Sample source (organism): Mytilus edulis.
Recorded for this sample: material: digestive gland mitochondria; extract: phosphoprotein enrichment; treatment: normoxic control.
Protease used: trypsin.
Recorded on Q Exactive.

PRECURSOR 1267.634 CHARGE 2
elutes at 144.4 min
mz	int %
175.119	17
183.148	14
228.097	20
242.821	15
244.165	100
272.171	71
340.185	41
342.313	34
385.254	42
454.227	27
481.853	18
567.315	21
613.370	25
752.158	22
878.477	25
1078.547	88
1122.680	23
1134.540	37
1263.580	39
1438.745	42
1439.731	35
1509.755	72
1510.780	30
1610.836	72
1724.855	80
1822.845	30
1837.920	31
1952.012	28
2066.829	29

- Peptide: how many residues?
  It contains 22 residues.

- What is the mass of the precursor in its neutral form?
  It comes to 2533.253 Da, via (m/z − 1.00728) × 2.

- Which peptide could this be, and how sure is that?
  ENPLENLNTAFNVAEQHLDIPR (99%)

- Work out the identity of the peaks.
  175.119 y1+, 272.171 y2+, 340.185 internal PLE, 385.254 y3+, 454.227 b4+, 567.315 internal PLENL, 613.370 y5+, 878.477 y7+, 1078.547 y9+, 1438.745 y12+, 1509.755 y13+, 1610.836 y14+, 1724.855 y15+, 1837.920 y16+, 1952.012 y17+

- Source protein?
  F-actin cross-linking protein (MEDL_7186, A0A8S3Q5J1), residues 196 to 217.

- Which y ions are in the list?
  y1, y2, y3, y5, y7, y9, y12, y13, y14, y15, y16 and y17.

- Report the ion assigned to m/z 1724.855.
  The ion y15+ gives the peak at m/z 1724.855; it corresponds to the last 15 residues (NTAFNVAEQHLDIPR), charge 1+.

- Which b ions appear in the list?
  b4.